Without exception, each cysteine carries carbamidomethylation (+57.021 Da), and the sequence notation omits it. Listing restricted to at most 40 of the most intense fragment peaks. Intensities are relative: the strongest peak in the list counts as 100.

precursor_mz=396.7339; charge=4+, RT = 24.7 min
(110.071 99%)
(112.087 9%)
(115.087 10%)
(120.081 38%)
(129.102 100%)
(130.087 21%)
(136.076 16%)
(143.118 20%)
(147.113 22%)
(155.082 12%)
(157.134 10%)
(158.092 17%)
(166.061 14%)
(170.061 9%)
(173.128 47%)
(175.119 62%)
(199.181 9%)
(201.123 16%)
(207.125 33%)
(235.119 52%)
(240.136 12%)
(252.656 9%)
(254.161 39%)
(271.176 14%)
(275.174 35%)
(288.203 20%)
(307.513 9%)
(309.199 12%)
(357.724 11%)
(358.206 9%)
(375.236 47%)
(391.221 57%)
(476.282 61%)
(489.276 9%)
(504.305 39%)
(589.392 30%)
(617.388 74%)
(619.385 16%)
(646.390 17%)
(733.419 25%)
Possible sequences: {"PRHLLPHSGITSLR": "confident"}
Calculated mass: 1582.9056 Da
Error: +0.6 ppm
Share of listed intensity explained: 70%
Cleavages seen: 11 of 13
Order not fixed by the main ion series: P1-R2, G9-I10
Peak identities:
110.071 → imm(H)
112.087 → imm(R-NH3)
158.092 → y1-NH3
173.128 → internal-SL-CO
175.119 → y1
201.123 → internal-SL
207.125 → internal-PH-CO
235.119 → internal-PH
252.656 → b4^2
254.161 → b2
271.176 → y2-NH3
288.203 → y2
309.199 → b5^2
357.724 → b6^2
358.206 → y3-NH3
375.236 → y3
391.221 → b3
476.282 → y4
489.276 → b9-H2O^2
504.305 → b4
589.392 → a5
617.388 → b5
646.390 → y6
733.419 → y7

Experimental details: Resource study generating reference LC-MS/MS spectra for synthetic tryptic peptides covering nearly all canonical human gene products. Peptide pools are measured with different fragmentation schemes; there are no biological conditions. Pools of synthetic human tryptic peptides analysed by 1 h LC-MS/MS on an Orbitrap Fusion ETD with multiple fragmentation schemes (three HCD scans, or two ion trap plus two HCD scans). Conditions of this sample: run type: standard. Precursors were fragmented using HCD. Material: synthetic peptides.